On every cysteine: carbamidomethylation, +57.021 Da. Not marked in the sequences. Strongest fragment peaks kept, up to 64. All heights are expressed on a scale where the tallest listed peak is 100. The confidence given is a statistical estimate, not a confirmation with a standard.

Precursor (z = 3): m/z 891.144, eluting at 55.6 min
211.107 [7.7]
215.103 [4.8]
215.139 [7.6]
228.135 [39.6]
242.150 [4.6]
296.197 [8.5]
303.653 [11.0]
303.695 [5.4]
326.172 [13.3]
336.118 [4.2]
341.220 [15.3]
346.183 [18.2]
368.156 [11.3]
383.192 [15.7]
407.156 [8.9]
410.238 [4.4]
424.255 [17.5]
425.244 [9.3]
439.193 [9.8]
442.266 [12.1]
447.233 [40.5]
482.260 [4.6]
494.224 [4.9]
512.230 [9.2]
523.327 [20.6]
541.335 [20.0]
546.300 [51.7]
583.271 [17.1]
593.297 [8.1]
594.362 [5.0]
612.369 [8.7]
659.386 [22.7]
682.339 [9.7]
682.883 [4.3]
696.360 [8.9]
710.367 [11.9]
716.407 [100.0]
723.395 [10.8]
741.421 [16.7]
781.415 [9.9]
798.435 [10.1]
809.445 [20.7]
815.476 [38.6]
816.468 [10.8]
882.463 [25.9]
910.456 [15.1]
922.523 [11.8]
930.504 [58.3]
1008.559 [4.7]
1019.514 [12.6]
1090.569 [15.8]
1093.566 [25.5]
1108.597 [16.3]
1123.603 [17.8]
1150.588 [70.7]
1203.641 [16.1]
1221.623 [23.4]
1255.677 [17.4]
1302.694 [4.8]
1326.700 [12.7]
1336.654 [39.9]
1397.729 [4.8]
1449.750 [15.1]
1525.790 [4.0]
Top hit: VQLTVAEGPLDVLDAGYDVGIVTGNR
Estimated probability: 0.99
Alternatives: none found
Elemental formula: C117H191N31O40
Calculated mass: 2670.3865 Da
Share of listed intensity explained: 70%
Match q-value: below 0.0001
Precursor neutral mass: 2670.410 Da
Order not shown by the fragments: V1-Q2, P9-D11, G24-R26
Peak annotations: 716.407 -> y7, 1150.588 -> y11, 930.504 -> y9, 546.300 -> y5, 447.233 -> y4, 1336.654 -> y13, 228.135 -> b2, 815.476 -> y8, 1093.566 -> y10, 1221.623 -> y12, 659.386 -> y6, 523.327 -> b5-H2O, 541.335 -> b5, 346.183 -> y3, 1123.603 -> b11, 424.255 -> b4-H2O, 741.421 -> b7, 383.192 -> int GPLD, 341.220 -> b3, 1449.750 -> y14, 326.172 -> int PLD, 442.266 -> b4, 798.435 -> b8, 781.415 -> b8-NH3, 425.244 -> b4-NH3, 407.156 -> int DAGY, 612.369 -> b6, 211.107 -> b2-NH3, 215.139 -> int LT, 594.362 -> b6-H2O, 215.103 -> int DV, 242.150 -> int QL, 336.118 -> int GYD

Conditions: In terms of species, the sample is from Burkholderia sp. H5.7(2011). Sample conditions: strain: SRS-46; genome: SAMN08567954; material: cells; treatment: untreated (no uranium); dose: 0 µM uranium; time: 1 day; medium: 4 M medium with 0.04% yeast extract. Digestion protease: trypsin. For these measurements the instrument was Q Exactive.